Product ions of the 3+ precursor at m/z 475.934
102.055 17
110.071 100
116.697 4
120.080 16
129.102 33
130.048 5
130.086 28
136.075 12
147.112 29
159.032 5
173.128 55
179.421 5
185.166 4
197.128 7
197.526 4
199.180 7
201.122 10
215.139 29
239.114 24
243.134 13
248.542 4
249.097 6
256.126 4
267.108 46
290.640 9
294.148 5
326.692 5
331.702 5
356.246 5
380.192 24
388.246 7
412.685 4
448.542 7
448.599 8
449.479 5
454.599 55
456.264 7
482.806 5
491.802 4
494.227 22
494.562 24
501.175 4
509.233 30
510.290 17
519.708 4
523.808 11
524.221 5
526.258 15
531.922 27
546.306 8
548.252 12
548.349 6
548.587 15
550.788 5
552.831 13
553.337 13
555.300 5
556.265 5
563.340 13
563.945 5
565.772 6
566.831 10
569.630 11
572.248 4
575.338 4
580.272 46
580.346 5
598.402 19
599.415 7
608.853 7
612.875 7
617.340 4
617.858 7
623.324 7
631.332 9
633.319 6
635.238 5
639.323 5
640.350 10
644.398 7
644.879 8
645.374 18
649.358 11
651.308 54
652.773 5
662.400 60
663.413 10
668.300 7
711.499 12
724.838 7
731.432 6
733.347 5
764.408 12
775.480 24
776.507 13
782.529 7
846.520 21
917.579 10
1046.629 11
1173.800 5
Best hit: HEIEAAIVRIM[Oxidation]K (confidence 99%)
Modifications: oxidation on M11
From protein: Cullin-3 (CUL3, Q13618)
Organism: Homo sapiens
Measured neutral mass: 1424.780 Da
Stretches of unproven order: H1-E2
Marked peaks: {"102.055": "Imm-E", "110.071": "Imm-H", "129.102": "y1-H2O+", "130.086": "y1-NH3+", "147.112": "y1+", "215.139": "int EI-CO", "239.114": "a2+", "243.134": "int EI", "249.097": "b2-H2O+", "267.108": "b2+", "290.640": "b5++", "294.148": "y2+", "331.702": "y5++", "356.246": "y6-CH4SO++", "380.192": "b3+", "388.246": "y6++", "454.599": "precursor-CH4SO+++", "491.802": "y9-CH4SO++", "509.233": "b4+", "510.290": "b9++", "523.808": "y9++", "546.306": "y4-NH3+", "548.349": "y10-CH4SO++", "563.340": "y4+", "566.831": "b10++", "580.272": "b5+", "580.346": "y10++", "598.402": "y5-CH4SO+", "631.332": "b11-H2O++", "640.350": "b11++", "645.374": "y5-NH3+", "651.308": "b6+", "662.400": "y5+", "775.480": "y6+", "782.529": "y7-CH4SO+", "846.520": "y7+"}

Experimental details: This sample is of Homo sapiens origin. Peptides were generated by digestion with trypsin. Spectra were acquired by HCD fragmentation.